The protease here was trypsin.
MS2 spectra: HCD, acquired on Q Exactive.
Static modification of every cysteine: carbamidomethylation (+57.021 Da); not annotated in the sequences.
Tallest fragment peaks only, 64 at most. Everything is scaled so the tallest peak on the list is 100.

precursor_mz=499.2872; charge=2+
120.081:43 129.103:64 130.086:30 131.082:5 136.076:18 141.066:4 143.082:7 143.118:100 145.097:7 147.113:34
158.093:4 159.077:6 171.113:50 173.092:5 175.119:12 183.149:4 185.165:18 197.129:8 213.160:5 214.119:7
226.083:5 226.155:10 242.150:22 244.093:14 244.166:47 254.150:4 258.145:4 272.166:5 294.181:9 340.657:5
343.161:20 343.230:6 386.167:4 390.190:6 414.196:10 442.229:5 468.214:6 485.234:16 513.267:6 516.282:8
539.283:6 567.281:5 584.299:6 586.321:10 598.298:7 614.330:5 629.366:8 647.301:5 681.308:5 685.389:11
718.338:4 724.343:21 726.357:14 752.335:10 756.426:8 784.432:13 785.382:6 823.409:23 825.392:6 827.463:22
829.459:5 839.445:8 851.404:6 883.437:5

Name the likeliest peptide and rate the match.
AVAAVNEVPK
Probability: 99%

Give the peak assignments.
147.113 is y1, 244.166 is y2, 586.321 is y5, 685.389 is y6, 756.426 is y7, 827.463 is y8, 171.113 is b2, 242.150 is b3, 129.103 is y1-H2O, 130.086 is y1-NH3, 226.155 is y2-H2O, 143.118 is a2, 343.161 is int(VNE), 414.196 is int(AVNE), 442.229 is int(VNEV)

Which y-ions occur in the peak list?
y1, y2, y5, y6, y7 and y8.

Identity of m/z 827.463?
The annotation at m/z 827.463 is y8, which stands for the last 8 residues (AAVNEVPK), charge 1+.

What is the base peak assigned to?
m/z 143.118 represents a2, namely the first 2 residues (AV), charge 1+, minus CO.